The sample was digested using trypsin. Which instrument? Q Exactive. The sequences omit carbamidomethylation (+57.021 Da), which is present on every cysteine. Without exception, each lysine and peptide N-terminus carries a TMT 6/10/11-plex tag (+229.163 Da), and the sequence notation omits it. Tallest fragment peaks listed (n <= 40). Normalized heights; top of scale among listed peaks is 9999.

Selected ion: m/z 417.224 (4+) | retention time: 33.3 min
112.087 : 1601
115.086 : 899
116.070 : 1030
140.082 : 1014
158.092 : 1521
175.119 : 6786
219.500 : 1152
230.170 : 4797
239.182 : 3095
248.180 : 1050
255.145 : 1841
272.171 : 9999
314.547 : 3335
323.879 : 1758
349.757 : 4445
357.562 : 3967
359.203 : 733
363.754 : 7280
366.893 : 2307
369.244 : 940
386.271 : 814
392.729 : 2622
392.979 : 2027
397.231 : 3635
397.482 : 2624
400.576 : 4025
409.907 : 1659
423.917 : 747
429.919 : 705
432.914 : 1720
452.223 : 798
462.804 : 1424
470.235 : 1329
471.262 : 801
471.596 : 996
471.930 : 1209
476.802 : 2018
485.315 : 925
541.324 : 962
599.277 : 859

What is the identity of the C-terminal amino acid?
R, that is, arginine.

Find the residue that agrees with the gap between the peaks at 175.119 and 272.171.
Difference 97.052, in line with proline (P) (residue mass 97.053).

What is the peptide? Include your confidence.
1) RKPEEES(ph)PR 0.99

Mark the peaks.
imm R-NH3 (112.087) | y1-NH3 (158.092) | y1 (175.119) | tag ion (230.170) | y2-NH3 (255.145) | y2 (272.171) | b4(3+) (323.879) | b2-NH3(2+) (363.754) | b5(3+) (366.893) | b1 (386.271) | prec-H3PO4(4+) (392.729) | prec-H3PO4(4+) iso1 (392.979) | b6(3+) (409.907) | y4-H3PO4 (470.235) | b4-NH3(2+) (476.802) | b4(2+) (485.315) | b5-NH3(2+) (541.324) | y5-H3PO4 (599.277)